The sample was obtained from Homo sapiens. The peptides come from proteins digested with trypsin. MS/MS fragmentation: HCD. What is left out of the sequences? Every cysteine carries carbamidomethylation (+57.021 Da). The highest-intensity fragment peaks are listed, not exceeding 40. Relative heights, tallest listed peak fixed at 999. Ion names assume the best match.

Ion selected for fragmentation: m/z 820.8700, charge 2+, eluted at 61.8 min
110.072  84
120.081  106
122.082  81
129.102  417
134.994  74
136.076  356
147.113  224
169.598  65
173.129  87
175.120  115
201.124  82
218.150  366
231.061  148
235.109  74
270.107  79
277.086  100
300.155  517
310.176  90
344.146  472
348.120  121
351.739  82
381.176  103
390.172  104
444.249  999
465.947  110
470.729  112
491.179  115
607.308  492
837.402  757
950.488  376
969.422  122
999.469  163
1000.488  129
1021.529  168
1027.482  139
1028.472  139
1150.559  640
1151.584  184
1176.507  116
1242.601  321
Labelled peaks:
m/z 147.11: y1 +K
m/z 218.15: y2 +A
m/z 444.25: y4 +PE
m/z 607.31: y5 +Y
m/z 837.40: y7 +TE
m/z 950.49: y8 +L
m/z 1021.53: y9 +A
m/z 1150.56: y10 +E
m/z 231.06: b2 +DD
m/z 344.15: b3 +L
m/z 491.18: b4 +M(ox)
m/z 129.10: y1-18
m/z 201.12: y2-17
m/z 277.09: internal M(ox)E
m/z 348.12: internal M(ox)EA
m/z 390.17: internal LM(ox)E
m/z 136.08: imm. Y
Candidate: DDLM(ox)EALTEYPEAK
Confidence in the match: high, 90%
PTMs: oxidation on M4
Monoisotopic mass: 1639.7287 Da
Share of listed intensity explained: 66%
Source protein: Cyclic nucleotide-gated channel alpha-3 (CNGA3, Q16281)
Protein's organism: Homo sapiens
Precursor neutral mass: 1639.725 Da
Order not fixed by the main ion series: T8-E9, P11-E12